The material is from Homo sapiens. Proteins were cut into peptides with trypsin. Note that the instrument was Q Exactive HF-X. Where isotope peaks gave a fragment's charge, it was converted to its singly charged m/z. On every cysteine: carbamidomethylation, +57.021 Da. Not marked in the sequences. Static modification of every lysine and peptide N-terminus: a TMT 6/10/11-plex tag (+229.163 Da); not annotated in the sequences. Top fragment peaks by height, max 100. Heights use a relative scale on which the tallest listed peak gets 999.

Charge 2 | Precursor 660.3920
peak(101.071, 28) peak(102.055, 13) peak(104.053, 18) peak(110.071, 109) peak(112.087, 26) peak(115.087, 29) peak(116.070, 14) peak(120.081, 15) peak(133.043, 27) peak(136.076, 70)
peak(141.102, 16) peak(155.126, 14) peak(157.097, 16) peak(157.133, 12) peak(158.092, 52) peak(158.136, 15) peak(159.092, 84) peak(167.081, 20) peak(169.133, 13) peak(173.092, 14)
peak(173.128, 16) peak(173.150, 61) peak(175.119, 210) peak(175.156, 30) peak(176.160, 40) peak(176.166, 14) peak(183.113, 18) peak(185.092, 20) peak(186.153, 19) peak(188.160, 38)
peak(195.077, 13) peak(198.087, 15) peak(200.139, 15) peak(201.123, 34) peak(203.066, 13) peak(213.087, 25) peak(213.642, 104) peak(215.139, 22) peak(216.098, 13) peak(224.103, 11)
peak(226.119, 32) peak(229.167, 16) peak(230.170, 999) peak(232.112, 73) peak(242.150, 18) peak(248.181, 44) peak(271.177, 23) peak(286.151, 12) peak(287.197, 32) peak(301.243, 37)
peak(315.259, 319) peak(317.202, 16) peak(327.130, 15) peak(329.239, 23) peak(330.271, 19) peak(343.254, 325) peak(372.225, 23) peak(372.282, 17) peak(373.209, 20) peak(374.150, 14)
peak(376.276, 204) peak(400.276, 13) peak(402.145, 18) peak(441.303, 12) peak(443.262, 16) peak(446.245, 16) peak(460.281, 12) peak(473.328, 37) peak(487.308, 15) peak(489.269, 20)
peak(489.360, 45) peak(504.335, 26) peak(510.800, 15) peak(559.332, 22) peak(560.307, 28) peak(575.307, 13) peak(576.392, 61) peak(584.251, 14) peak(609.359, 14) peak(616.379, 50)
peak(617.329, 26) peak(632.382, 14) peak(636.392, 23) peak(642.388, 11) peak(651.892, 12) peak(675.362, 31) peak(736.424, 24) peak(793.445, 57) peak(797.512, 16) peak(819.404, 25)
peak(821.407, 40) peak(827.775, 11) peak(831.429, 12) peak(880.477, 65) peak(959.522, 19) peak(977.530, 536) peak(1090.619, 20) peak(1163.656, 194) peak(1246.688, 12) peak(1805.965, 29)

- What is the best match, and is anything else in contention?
  IPSGCSLK, 99%

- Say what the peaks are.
  133.043 (Imm-C(cam)), 230.170 (intact tag), 315.259 (a1), 343.254 (b1), 376.276 (y1), 402.145 (internal-PSGC), 489.269 (y7^2), 489.360 (y2), 576.392 (y3), 736.424 (y4), 793.445 (y5), 831.429 (b6), 880.477 (y6), 959.522 (y7-18), 977.530 (y7)

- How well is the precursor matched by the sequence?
  theoretical_mz=660.3915; error=+0.8 ppm.

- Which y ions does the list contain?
  y1, y2, y3, y4, y5, y6 and y7.